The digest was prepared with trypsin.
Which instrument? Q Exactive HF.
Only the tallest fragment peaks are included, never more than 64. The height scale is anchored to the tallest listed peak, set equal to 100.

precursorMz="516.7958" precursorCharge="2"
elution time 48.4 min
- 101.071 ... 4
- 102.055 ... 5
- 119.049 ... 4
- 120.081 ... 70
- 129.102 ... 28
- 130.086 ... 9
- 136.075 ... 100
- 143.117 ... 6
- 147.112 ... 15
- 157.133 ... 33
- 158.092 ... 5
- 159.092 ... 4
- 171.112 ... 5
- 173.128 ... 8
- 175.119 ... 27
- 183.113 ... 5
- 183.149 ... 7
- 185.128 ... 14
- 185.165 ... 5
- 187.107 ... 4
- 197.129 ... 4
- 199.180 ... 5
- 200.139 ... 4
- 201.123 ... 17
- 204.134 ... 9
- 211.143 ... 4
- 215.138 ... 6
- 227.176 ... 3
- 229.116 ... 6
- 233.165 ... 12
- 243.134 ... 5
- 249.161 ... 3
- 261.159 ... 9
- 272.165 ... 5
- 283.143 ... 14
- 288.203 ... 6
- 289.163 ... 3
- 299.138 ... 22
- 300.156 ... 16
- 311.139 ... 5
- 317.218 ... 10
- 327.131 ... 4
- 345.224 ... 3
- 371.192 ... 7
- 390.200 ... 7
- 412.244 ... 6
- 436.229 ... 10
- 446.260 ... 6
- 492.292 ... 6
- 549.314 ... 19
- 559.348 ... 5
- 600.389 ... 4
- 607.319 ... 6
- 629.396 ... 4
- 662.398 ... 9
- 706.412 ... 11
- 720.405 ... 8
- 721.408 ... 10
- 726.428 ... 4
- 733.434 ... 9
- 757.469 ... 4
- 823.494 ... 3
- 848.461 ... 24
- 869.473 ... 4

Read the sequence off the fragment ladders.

From precursor m/z 516.7958 and charge 2+, the neutral mass comes to 1031.577 Da.

With water plus a proton (19.018) as the starting point, the y ladder from the C-terminus reads:
y1 175.119: +156.101 = R
y? 289.163: +114.044 = possibly N, or G + G
y? 436.229: +147.066 = F
y? 549.314: +113.085 = L/I
y? 662.398: +113.084 = L/I
y? 733.434: +71.036 = A
y? 848.461: +115.027 = D
Remaining mass between the last y ion and MH+: 184.12 = a gap, perhaps A + L/I

Here is the b series, read from the N-terminus and starting from a proton (1.007):
b2 185.128: +184.121 = a gap, perhaps A + L/I
b3 300.156: +115.028 = D
b4 371.192: +71.036 = A

Result: [gap 184.121]DALLF[gap 114.044]R, incomplete where a mass is shown. L stands for leucine or isoleucine, which have the same mass.

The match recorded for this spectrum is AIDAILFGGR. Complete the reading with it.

184.121 Da is AI, whose residues add up to 184.121.
114.044 Da is GG, whose residues add up to 114.043.
Peptide mass: 1031.576 Da (calculated).

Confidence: 0.99
Fragment assignments:
120.081,Imm-F
157.133,a2
158.092,y1-NH3
175.119,y1
185.128,b2
289.163,y3
300.156,b3
371.192,b4
436.229,y4
549.314,y5
662.398,y6
733.434,y7
848.461,y8